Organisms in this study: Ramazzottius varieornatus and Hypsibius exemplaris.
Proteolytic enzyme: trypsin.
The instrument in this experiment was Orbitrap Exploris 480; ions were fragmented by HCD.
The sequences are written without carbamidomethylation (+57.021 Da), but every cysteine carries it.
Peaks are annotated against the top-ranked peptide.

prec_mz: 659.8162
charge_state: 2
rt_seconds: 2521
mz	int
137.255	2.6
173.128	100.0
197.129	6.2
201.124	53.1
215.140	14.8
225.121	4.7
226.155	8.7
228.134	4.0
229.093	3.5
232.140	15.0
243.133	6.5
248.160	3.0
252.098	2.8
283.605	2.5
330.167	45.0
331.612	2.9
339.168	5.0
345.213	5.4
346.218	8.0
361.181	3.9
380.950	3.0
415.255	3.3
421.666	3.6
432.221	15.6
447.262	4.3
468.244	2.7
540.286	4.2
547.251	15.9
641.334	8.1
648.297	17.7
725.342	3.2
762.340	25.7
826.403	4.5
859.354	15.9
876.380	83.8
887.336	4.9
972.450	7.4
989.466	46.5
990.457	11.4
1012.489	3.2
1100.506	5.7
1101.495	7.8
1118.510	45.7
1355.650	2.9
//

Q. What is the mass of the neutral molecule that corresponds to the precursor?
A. 1317.618 Da, calculated as (m/z − 1.00728) × 2.

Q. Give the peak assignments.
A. 232.14 (y2+), 361.18 (y3+), 432.22 (y4+), 547.25 (y5+), 648.30 (y6+), 762.34 (y7+), 876.38 (y8+), 989.47 (y9+), 1118.51 (y10+), 201.12 (b2+), 330.17 (b3+), 859.35 (y8-NH3+), 1100.51 (y10-H2O+), 173.13 (a2+), 215.14 (int. EI-CO), 228.13 (int. IN), 229.09 (int. NN), 243.13 (int. EI)

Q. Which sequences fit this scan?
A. TVEINNTDAEGR
Confidence: strong, 85%

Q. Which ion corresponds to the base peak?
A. The peak at m/z 173.128 belongs to a2+, i.e. the first 2 residues (TV), charge 1+, minus CO.

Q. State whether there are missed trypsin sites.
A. There are none.